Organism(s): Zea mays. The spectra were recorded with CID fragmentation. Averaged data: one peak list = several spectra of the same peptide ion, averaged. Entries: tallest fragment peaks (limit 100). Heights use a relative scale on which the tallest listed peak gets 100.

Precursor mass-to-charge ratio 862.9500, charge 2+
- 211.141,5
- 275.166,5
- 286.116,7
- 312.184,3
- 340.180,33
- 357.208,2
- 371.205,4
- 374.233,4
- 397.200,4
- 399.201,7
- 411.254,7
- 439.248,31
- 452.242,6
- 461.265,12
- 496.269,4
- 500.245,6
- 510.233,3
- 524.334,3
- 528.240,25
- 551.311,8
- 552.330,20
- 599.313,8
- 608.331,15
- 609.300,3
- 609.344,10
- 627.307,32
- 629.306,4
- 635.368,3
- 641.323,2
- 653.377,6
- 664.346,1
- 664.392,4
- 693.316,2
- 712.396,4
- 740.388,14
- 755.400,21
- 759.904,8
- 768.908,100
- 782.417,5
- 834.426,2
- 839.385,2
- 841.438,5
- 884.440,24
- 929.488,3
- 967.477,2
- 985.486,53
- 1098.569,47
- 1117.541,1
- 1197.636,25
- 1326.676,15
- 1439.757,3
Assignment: GMPLEVITEFFSVGAK (confidence 99%)
Calculated monoisotopic mass: 1723.8855 Da; Residues whose order the peaks leave open: G14-K16
Fragment ions:
| m/z | ion |
|---|---|
| 211.141 | internal PL |
| 275.166 | y3 |
| 286.116 | b3 |
| 340.180 | internal PLE |
| 357.208 | y4-NH3 |
| 371.205 | a4 |
| 374.233 | y4 |
| 399.201 | b4 |
| 439.248 | internal PLEV |
| 461.265 | y5 |
| 500.245 | a5 |
| 510.233 | b5-H2O |
| 528.240 | b5 |
| 552.330 | internal PLEVI |
| 599.313 | y11^2 |
| 608.331 | y6 |
| 609.300 | b6-H2O |
| 609.344 | y6 13C |
| 627.307 | b6 |
| 653.377 | internal PLEVIT |
| 712.396 | a7 |
| 740.388 | b7 |
| 755.400 | y7 |
| 759.904 | y14-H2O^2 |
| 768.908 | y14^2 |
| 834.426 | y15^2 |
| 841.438 | b8 |
| 884.440 | y8 |
| 967.477 | y9-H2O |
| 985.486 | y9 |
| 1098.569 | y10 |
| 1117.541 | b10 |
| 1197.636 | y11 |
| 1326.676 | y12 |
| 1439.757 | y13 |